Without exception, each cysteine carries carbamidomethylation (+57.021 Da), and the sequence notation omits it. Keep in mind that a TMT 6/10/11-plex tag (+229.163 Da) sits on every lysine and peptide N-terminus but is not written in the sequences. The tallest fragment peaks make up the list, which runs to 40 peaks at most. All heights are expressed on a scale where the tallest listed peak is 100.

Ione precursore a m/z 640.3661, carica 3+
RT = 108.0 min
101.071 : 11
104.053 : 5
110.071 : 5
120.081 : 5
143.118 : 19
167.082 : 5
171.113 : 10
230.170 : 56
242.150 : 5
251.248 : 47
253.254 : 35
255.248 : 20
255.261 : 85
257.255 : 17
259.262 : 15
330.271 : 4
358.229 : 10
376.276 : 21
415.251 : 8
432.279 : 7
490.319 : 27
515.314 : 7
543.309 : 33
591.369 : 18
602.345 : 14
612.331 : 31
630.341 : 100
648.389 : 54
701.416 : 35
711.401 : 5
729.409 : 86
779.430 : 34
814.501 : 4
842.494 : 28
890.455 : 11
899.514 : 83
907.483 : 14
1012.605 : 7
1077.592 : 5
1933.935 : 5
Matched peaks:
ion	m/z
y1	376.276
y2	490.319
y3	591.369
y4	648.389
y5	779.430
y6	907.483
y8	1077.592
b1	358.229
b2	415.251
b3	543.309
b4	630.341
b5	729.409
b6	842.494
b7	899.514
b8	1012.605
y6-NH3	890.455
b4-H2O	612.331
b5-H2O	711.401
a3	515.314
a4	602.345
a5	701.416
a6	814.501
int. IG-CO	143.118
int. IG	171.113
int. LQ	242.150
imm(Q)	101.071
imm(M)	104.053
intact tag	230.170
Plausible peptides:
1) QGQSVIGLQMGTNK (near certain)
PTMs: only the fixed ones | Elemental formula: C76[13C]8H145N21[15N]2O25S | Theoretical neutral mass: 1918.0712 Da | Bond coverage: 13 of 13 | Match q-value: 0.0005 | Residues the ladder does not order: none

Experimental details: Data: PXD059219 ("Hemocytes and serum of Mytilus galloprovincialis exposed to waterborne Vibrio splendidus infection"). Source species: Mytilus galloprovincialis. Mediterranean mussels were challenged with waterborne Vibrio splendidus for 24 hours and hemolymph proteomes were compared with unchallenged controls. Hemocytes and serum were analysed separately, each as a TMT 10-plex of 5 control and 5 infected pools, fractionated into 8 high-pH fractions. Conditions of this sample: run type: fraction series; material: hemocytes; tmt mix: 5 control and 5 Vibrio splendidus infected pools; fraction: high pH fraction 6. The digesting enzyme was trypsin. MS used: LTQ Orbitrap Elite.